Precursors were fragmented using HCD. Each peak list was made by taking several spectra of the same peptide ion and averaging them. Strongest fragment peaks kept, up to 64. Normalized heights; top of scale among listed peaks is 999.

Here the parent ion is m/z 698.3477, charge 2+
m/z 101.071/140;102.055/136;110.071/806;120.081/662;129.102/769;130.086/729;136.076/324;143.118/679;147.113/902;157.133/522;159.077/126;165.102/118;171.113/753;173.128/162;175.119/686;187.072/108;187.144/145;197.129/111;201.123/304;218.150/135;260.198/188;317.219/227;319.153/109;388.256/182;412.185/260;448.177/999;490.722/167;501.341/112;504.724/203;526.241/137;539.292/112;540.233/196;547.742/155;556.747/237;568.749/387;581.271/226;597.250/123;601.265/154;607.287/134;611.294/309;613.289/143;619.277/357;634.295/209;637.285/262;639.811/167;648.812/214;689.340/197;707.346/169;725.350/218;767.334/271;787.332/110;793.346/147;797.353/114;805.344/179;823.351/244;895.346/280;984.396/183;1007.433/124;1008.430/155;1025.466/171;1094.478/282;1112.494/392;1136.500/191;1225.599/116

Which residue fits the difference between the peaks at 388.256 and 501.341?
That is a gap of 113.085, so it matches leucine or isoleucine (L/I) (residue mass 113.084).

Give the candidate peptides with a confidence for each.
VAISGQDADLAGIK and a potassium ion in place of a proton (+37.956 Da), position not fixed by the fragments
Est. probability: 99%

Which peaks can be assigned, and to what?
147.113 y1+, 260.198 y2+, 317.219 y3+, 388.256 y4+, 501.341 y5+, 725.350 y7+, 1025.466 y10+, 1112.494 y11+, 556.747 y11++, 1225.599 y12+, 613.289 y12++, 648.812 y13++, 171.113 b2+, 895.346 b9+, 1008.430 b10+, 1136.500 b12+, 129.102 y1-H2O+, 130.086 y1-NH3+, 637.285 y6-NH3+, 707.346 y7-H2O+, 823.351 y8-NH3+, 412.185 y8-NH3++, 504.724 y10-NH3++, 1094.478 y11-H2O+, 547.742 y11-H2O++, 639.811 y13-H2O++, 539.292 b6-NH3+, 143.118 a2+, 689.340 parent-H2O++, 159.077 int DA-CO, 173.128 int IS-CO, 187.072 int DA, 201.123 int IS, 101.071 immonium Q

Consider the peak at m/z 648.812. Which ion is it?
Ion: y13++. m/z: 648.812. Corresponds to the last 13 residues (AISGQDADLAGIK), charge 2+.